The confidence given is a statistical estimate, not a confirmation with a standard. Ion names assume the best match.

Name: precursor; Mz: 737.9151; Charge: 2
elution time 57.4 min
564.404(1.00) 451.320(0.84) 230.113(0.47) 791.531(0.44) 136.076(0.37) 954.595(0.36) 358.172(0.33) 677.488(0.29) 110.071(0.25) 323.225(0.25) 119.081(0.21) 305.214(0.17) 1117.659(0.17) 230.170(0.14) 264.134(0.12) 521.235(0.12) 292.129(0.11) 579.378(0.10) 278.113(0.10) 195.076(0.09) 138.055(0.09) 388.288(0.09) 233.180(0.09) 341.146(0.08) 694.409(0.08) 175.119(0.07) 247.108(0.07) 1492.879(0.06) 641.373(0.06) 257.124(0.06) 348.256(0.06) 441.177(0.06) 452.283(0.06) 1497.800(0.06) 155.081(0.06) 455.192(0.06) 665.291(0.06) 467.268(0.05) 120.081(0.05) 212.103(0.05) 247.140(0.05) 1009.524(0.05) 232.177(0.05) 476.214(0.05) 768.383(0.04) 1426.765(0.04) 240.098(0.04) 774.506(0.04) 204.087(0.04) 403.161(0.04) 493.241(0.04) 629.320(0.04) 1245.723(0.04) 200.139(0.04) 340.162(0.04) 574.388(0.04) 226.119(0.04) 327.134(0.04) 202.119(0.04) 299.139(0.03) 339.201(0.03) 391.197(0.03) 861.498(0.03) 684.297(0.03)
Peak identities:
| m/z | ion |
|---|---|
| 451.320 | y1 +K[TMTpro] |
| 564.404 | y2 +L |
| 677.488 | y3 +I |
| 791.531 | y4 +N |
| 954.595 | y5 +Y |
| 1117.659 | y6 +Y |
| 1245.723 | y7 +Q |
| 230.113 | b2 +TQ |
| 358.172 | b3 +Q |
| 521.235 | b4 +Y |
| 684.297 | b5 +Y |
| 774.506 | y4-NH3 |
| 212.103 | b2-H2O |
| 340.162 | b3-H2O |
| 341.146 | b3-NH3 |
| 202.119 | a2 |
| 493.241 | a4 |
| 257.124 | int QQ |
| 264.134 | int QY-CO |
| 278.113 | int YN |
| 292.129 | int QY |
| 299.139 | int YY-CO |
| 327.134 | int YY |
| 391.197 | int YNI |
| 441.177 | int YYN |
| 455.192 | int QYY |
| 136.076 | imm. Y |
| 305.214 | tag ion |
What it could be:
1. TQQYYNILK[TMTpro]	almost certain, 99%
Mods: a TMTpro tag on K9
Chemical formula: C62[13C]7H108N14[15N]2O19
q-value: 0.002
Protein match: Medium-chain acyl-CoA ligase ACSF2, mitochondrial (Acsf2, Q499N5)
Residues: 183-191
Organism: Rattus norvegicus
Measured neutral mass: 1473.816 Da
Order not fixed by the main ion series: T1-Q2

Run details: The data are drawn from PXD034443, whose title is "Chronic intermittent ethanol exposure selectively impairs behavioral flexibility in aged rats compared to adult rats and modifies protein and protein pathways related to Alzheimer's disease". organism=Rattus norvegicus. Recorded for this sample: material: hippocampus; time: aged (70 weeks old at start); tmt mix: ethanol gavage and water gavage rats; fraction: 2. Protease for the digest: trypsin. Note that the instrument was Q Exactive HF.